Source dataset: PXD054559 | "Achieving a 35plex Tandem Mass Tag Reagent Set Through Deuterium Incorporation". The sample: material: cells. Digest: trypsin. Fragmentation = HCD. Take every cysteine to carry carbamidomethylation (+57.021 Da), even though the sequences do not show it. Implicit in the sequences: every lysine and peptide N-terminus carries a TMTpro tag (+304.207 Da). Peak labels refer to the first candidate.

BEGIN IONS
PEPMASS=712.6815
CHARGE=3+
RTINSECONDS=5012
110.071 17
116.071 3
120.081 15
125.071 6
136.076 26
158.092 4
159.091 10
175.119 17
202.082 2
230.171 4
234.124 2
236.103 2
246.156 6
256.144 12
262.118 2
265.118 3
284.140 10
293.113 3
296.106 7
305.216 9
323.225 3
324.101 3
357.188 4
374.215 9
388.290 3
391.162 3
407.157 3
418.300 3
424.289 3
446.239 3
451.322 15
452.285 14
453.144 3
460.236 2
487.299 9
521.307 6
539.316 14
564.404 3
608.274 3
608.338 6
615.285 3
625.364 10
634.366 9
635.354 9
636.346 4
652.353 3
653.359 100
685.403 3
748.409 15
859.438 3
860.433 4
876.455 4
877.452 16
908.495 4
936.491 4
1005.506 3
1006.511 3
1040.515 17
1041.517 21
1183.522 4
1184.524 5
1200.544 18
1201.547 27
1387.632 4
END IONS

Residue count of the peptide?
14 residues in total.

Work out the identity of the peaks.
immonium F = 120.081; immonium Y = 136.076; y1-17 = 158.092; immonium W = 159.091; y1 = 175.119; int. SN = 202.082; int. NF-28 = 234.124; y2 = 246.156; int. PW-28 = 256.144; int. NF = 262.118; int. YE-28 = 265.118; int. PW = 284.140; int. YE = 293.113; int. CY-28 = 296.106; intact tag = 305.216; int. CY = 324.101; y3-17 = 357.188; y3 = 374.215; int. ENF = 391.162; int. YEN = 407.157; a1 = 424.289; b1 = 452.285; int. CYE = 453.144; y4 = 487.299; b2-18 = 521.307; b2 = 539.316; a3 = 625.364; y5 = 634.366; b3 = 653.359; y6 = 748.409; y7-18 = 859.438; y7-17 = 860.433; y7 = 877.452; a5 = 908.495; b5 = 936.491; y8 = 1040.515; y8 isotope = 1041.517; y9-17 = 1183.522; y9-17 isotope = 1184.524; y9 = 1200.544

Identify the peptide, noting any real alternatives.
* FSNPWCYENFIQAR, 99%

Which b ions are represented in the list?
b1, b2, b3 and b5.

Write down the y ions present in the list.
y1, y2, y3, y4, y5, y6, y7, y8 and y9.

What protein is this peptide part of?
ATP-dependent RNA helicase DHX8 (DHX8, Q14562), residues 1057 to 1070.

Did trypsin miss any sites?
No site was missed.